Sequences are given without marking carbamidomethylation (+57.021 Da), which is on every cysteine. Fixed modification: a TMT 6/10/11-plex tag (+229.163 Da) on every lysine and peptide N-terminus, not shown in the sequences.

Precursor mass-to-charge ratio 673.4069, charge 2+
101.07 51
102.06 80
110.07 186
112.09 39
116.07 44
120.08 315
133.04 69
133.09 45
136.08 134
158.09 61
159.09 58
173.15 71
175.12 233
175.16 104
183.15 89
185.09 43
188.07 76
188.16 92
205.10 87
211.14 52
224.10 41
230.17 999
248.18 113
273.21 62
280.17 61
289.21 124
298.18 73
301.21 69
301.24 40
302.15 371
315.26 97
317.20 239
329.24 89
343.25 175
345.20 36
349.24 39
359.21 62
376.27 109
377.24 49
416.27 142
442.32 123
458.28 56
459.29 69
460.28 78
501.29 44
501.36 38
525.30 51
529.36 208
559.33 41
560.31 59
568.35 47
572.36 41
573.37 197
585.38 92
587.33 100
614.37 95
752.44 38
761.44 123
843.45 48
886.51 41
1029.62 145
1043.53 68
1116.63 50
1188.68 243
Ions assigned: Imm-R-NH3 112.09 | Imm-F 120.08 | y1-NH3 158.09 | y1 175.12 | intact tag 230.17 | internal PSI-H2O 280.17 | a1 289.21 | internal PSI 298.18 | b1 317.20 | b3 501.29 | y5-NH3 568.35 | y5 585.38 | b4 614.37 | b5 761.44 | y9 1029.62
Putative IDs:
1. SPSIFPLSLR	firm
Theoretical neutral mass: 1344.7968 Da
Bond coverage: 5 of 9
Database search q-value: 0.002
Peptide ends: one end was not made by the enzyme
Residues whose order the peaks leave open: P2-S3, P6-L9

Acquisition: Organism: Equus caballus. Sample conditions: material: saliva; mixed conditions: acute abdominal disease and healthy horses with pooled internal standard. Digestion: trypsin. For these measurements the instrument was Q Exactive Plus.